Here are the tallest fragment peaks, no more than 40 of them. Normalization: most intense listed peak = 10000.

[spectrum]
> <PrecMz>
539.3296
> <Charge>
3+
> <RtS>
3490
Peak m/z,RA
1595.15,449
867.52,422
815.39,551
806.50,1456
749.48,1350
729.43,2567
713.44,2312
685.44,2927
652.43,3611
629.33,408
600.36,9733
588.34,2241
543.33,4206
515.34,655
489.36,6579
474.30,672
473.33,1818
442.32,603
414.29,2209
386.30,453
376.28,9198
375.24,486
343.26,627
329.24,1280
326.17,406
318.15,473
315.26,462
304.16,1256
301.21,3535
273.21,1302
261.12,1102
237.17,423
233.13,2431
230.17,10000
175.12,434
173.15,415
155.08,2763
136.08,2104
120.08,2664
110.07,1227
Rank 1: (tmt)-ALEGLPGPYIK(tmt)
Chance of being right: 0.99
Not ruled out: none close
Mods: a TMT 6/10/11-plex tag on the N-terminus and a TMT 6/10/11-plex tag on K11
Molecular formula: C71[13C]8H128N14[15N]2O19
Calculated mass: 1614.9751 Da
Intensity explained: 79%
Cleavages seen: 10 of 10
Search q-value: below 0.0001
Source protein: Inosine triphosphate pyrophosphatase (itpa, A5WVX0)
Protein positions: 78-88
Species: Danio rerio
Ions assigned:
mz,ion
376.28,y1
489.36,y2
652.43,y3
749.48,y4
375.24,y4²⁺
806.50,y5
301.21,b1
414.29,b2
543.33,b3
600.36,b4
713.44,b5
867.52,b7
273.21,a1
386.30,a2
515.34,a3
685.44,a5
155.08,internal PG
233.13,internal PY-CO
261.12,internal PY
318.15,internal GPY
136.08,imm. Y
230.17,whole tag

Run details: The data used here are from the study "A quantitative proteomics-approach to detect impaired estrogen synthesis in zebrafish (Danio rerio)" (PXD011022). The specimen is from Danio rerio. Experimental condition: material: testis; time: 21 days exposure. Proteins were proteolysed with trypsin. Acquisition instrument: Q Exactive.